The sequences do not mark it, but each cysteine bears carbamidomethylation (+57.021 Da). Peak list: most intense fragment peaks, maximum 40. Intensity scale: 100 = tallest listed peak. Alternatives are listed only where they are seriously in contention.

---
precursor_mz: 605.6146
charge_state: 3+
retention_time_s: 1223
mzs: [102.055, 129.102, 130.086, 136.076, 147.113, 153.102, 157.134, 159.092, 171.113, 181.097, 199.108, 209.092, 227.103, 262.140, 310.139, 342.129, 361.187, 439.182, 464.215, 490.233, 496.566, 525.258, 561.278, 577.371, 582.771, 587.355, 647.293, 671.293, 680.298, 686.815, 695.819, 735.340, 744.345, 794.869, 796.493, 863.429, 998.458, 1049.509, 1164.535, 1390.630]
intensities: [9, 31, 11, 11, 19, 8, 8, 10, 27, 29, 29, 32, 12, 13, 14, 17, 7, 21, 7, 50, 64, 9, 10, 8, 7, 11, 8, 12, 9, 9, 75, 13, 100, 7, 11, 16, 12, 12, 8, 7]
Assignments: {"y1": 147.113, "y2": 262.140, "y4": 490.233, "y8": 863.429, "y9": 1049.509, "y9 2+": 525.258, "y10": 1164.535, "y10 2+": 582.771, "y11 2+": 647.293, "y12": 1390.630, "y12 2+": 695.819, "y13 2+": 744.345, "y13 3+": 496.566, "y14 2+": 794.869, "b2": 227.103, "y1-H2O": 129.102, "y1-NH3": 130.086, "y12-H2O 2+": 686.815, "y13-H2O 2+": 735.340, "b2-H2O": 209.092, "b3-H2O": 310.139, "a1": 102.055, "a2": 199.108, "internal PED": 342.129, "internal PPED": 439.182, "imm. W": 159.092}
Potential peptides:
1. EPTPPEDWGSTKPMDK [0.99]
Intensity explained: 78%; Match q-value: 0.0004; Protein match: ATP-dependent zinc metalloprotease FtsH (ftsH, A0AAN5T7W4); Location: 600-615; Measured neutral mass: 1813.822 Da

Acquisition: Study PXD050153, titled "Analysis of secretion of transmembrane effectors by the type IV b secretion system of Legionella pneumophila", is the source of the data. The specimen is from Legionella pneumophila. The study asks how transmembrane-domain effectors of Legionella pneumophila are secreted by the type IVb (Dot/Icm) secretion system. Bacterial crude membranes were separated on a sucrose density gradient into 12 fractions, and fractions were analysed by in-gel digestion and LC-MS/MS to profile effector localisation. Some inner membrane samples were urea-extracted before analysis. Protease for the digest: trypsin. Recorded with HCD fragmentation (instrument: Q Exactive).